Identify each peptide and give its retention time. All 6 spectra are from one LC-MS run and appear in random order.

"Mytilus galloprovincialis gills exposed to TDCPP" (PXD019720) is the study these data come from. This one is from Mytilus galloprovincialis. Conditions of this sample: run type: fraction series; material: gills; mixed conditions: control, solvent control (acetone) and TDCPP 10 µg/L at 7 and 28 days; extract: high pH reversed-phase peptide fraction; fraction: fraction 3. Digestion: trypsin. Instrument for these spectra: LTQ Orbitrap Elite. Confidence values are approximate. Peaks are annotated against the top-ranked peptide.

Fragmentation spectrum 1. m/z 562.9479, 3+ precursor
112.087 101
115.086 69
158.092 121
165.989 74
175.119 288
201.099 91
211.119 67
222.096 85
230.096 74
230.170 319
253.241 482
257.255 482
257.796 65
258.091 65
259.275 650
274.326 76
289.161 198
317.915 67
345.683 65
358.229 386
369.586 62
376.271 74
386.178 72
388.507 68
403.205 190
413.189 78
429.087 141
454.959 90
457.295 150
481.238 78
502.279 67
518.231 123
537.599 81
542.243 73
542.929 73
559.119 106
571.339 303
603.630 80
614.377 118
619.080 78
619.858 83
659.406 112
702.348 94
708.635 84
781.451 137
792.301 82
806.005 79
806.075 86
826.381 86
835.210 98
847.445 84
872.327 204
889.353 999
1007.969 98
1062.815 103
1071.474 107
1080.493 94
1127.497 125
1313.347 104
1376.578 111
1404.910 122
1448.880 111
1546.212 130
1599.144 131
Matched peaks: 889.353 = y7, 358.229 = b1, 230.170 = tag ion, 571.339 = b3, 175.119 = y1, 872.327 = y7-NH3, 289.161 = y2, 403.205 = y3, 457.295 = b2, 781.451 = b5-NH3, 518.231 = y4, 158.092 = y1-NH3, 112.087 = imm R-NH3, 792.301 = y6, 386.178 = y3-NH3
Peptide: (+229.16)-QVNARPC(+57.02)NN(+0.98)NNR
Match probability: 98%
Close rivals: none in contention
Recorded at 21.3 min

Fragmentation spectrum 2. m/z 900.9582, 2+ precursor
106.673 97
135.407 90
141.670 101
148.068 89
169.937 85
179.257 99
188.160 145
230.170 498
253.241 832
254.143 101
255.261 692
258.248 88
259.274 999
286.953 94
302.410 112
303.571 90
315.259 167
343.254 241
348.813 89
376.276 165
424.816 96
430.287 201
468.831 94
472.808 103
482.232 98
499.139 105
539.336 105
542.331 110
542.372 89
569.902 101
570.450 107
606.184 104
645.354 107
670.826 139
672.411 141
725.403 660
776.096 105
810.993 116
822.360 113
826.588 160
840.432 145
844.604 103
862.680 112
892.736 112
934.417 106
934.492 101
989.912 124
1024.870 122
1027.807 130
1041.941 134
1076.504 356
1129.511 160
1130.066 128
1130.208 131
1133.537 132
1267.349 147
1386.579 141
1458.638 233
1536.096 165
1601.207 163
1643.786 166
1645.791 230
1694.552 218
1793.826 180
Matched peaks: 725.403 = y4, 230.170 = tag ion, 1076.504 = b7, 343.254 = b1, 430.287 = b2, 315.259 = a1, 376.276 = y1, 1129.511 = y7, 840.432 = y5, 672.411 = b4, 1133.537 = b8, 539.336 = y2
Peptide: (+229.16)-LSLEC(+57.02)EN(+0.98)GEYK(+229.16)
Match probability: 99%
Close rivals: none in contention
Recorded at 121.9 min

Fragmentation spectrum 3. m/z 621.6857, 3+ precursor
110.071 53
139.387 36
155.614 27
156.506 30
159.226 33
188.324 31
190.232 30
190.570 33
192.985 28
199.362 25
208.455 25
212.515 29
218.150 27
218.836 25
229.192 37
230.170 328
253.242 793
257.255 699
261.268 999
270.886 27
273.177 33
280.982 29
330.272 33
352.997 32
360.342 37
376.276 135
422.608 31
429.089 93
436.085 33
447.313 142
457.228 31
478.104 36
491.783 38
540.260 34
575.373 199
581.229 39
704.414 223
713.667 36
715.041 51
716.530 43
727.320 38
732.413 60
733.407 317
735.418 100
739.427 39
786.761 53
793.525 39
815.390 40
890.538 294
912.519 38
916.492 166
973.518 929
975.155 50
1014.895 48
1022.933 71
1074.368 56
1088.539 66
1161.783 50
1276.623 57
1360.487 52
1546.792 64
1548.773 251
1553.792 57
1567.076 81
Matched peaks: 973.518 = y8, 230.170 = tag ion, 890.538 = b4, 704.414 = y5, 575.373 = y4, 916.492 = y7, 447.313 = y2, 376.276 = y1, 1088.539 = y9, 1276.623 = y11
Peptide: (+229.16)-K(+229.16)STN(+0.98)GPDEGAAK(+229.16)
Match probability: 99%
Close rivals: none in contention
Recorded at 54.0 min

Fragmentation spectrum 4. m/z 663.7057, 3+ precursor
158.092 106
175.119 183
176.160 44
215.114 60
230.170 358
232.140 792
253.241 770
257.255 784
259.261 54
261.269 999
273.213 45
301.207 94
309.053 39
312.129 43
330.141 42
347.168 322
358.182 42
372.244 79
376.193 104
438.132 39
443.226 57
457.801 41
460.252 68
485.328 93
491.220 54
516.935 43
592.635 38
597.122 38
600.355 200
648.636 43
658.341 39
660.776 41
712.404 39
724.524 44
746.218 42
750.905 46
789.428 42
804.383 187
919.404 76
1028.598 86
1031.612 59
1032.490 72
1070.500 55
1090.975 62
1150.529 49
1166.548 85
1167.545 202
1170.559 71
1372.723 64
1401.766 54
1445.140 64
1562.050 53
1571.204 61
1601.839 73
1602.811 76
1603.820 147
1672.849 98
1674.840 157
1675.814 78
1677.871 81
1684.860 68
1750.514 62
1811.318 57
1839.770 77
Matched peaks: 232.140 = y2, 230.170 = tag ion, 347.168 = y3, 600.355 = b4, 804.383 = y7, 175.119 = y1, 158.092 = y1-NH3, 301.207 = b1, 485.328 = b3, 372.244 = b2, 919.404 = y8, 1032.490 = y9, 460.252 = y4, 1372.723 = y10-NH3, 215.114 = y2-NH3, 443.226 = y4-NH3, 273.213 = a1, 330.141 = y3-NH3
Peptide: (+229.16)-AALDK(+229.16)LDNTEIN(+0.98)GR
Match probability: 99%
Close rivals: none in contention
Recorded at 114.4 min

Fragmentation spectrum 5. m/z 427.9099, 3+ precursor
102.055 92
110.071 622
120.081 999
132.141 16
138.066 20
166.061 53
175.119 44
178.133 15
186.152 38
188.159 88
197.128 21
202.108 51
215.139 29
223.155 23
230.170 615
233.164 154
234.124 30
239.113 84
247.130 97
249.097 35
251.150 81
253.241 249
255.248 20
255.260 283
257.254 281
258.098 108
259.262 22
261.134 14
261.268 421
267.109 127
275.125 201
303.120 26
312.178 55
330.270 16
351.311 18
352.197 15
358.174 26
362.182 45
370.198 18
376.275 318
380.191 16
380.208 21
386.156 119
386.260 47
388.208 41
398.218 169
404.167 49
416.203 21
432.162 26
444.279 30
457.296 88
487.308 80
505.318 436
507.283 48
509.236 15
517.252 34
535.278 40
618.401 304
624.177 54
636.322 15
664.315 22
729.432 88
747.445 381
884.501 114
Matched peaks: 120.081 = imm F, 110.071 = imm H, 230.170 = tag ion, 505.318 = y2, 747.445 = y4, 376.275 = y1, 618.401 = y3, 275.125 = internal-HH, 398.218 = b3, 233.164 = a2, 267.109 = internal-HE, 386.156 = internal-HHE-H2O, 884.501 = y5, 247.130 = internal-HH-CO, 102.055 = imm E, 729.432 = y4-H2O, 239.113 = internal-HE-CO, 251.150 = internal-IH, 487.308 = y2-H2O, 404.167 = internal-HHE, 507.283 = a4, 362.182 = internal-HEI-H2O, 388.208 = internal-IHH, 535.278 = b4, 249.097 = internal-HE-H2O, 517.252 = internal-IHHE, 223.155 = internal-IH-CO, 664.315 = b5, 380.208 = b3-H2O, 380.191 = internal-HEI, 509.236 = internal-HEIE, 636.322 = a5
Peptide: FIHHEIEK(+229.16)
Match probability: 99%
Close rivals: none in contention
Recorded at 35.1 min

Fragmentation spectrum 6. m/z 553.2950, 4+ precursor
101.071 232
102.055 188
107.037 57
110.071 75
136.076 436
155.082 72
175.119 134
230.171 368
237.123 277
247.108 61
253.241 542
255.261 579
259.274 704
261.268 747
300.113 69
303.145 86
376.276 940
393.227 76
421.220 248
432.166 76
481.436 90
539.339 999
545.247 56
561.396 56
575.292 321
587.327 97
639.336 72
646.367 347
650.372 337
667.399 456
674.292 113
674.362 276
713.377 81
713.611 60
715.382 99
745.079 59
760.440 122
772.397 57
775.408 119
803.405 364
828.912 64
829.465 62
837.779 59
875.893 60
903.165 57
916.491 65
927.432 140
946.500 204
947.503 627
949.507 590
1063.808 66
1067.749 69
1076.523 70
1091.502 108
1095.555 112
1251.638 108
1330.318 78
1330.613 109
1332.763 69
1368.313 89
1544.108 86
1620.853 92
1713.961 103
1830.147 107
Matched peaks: 539.339 = y2, 376.276 = y1, 667.399 = y3, 136.076 = imm Y, 230.171 = tag ion, 803.405 = b7, 646.367 = a6, 650.372 = y3-NH3, 575.292 = b5, 237.123 = a2, 674.362 = b6, 421.220 = b3, 101.071 = imm Q, 102.055 = imm E, 775.408 = a7, 1330.613 = b11-NH3, 393.227 = a3, 432.166 = internal-C(+57.02)RD, 639.336 = y8-NH3 2+, 1076.523 = b9, 916.491 = b8, 247.108 = b2-H2O, 545.247 = internal-LC(+57.02)RD
Peptide: TYRPGVELC(+57.02)RDPVQYK(+229.16)
Match probability: 99%
Close rivals: none in contention
Recorded at 86.8 min